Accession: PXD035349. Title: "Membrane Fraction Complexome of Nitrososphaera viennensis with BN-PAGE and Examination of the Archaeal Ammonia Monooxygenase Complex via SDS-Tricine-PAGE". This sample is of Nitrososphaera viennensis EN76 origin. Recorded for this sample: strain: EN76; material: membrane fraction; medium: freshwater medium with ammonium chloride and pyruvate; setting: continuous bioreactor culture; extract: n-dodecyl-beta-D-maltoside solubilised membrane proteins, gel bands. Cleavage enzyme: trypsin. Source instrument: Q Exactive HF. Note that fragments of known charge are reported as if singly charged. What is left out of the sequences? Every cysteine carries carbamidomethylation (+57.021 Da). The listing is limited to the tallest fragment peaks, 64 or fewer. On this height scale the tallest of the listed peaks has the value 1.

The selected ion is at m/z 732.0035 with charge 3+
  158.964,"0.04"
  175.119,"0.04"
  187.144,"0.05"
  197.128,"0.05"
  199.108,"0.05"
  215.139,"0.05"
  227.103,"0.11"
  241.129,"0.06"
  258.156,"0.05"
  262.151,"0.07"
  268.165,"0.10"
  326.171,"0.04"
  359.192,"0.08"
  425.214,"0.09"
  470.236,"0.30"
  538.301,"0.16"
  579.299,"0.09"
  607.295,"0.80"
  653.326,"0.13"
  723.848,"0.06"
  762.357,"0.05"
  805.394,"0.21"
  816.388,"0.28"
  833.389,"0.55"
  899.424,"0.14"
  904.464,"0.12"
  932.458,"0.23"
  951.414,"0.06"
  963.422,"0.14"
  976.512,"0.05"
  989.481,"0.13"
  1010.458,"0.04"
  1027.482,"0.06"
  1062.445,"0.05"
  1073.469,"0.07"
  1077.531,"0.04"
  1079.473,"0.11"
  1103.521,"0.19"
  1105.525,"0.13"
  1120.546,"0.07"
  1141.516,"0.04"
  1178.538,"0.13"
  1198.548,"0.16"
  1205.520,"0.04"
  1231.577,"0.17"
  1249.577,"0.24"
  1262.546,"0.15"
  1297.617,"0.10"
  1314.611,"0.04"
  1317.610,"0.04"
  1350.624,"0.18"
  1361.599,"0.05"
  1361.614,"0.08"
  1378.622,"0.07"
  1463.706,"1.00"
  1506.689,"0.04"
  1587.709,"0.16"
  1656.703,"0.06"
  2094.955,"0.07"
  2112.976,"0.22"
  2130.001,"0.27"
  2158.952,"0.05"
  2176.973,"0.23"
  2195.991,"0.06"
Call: TRPDHPEVGNQM[+15.9949]YDLYSR (confidence 99%)
Modified residues: oxidation on M12
Molecular formula: C93H140N28O32S
Theoretical neutral mass: 2192.9909 Da
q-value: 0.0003
Protein: A-type ATP synthase subunit B (atpB, A0A060HSU8)
Neutral mass: 2192.989 Da
Peak annotations:
y1 175.12
y2 262.15
y3 425.21
y4 538.30
y5 653.33
y6 816.39
y7 963.42
y9 1205.52
y10 1262.55
y11 1361.61
y13 1587.71
b2 258.16
b4 470.24
b5 607.30
b7 833.39
b8 932.46
b9 989.48
b10 1103.52
b11 1231.58
b12 1378.62
b14 1656.70
y7-CH4SO 899.42
y8-CH4SO 1027.48
y8-H2O 1073.47
y10-CH4SO 1198.55
y11-CH4SO 1297.62
b2-NH3 241.13
b12-CH4SO 1314.61
b12-NH3 1361.60
a5 579.30
a7 805.39
a8 904.46
a12 1350.62
int PE-CO 199.11
int PE 227.10
int PEV 326.17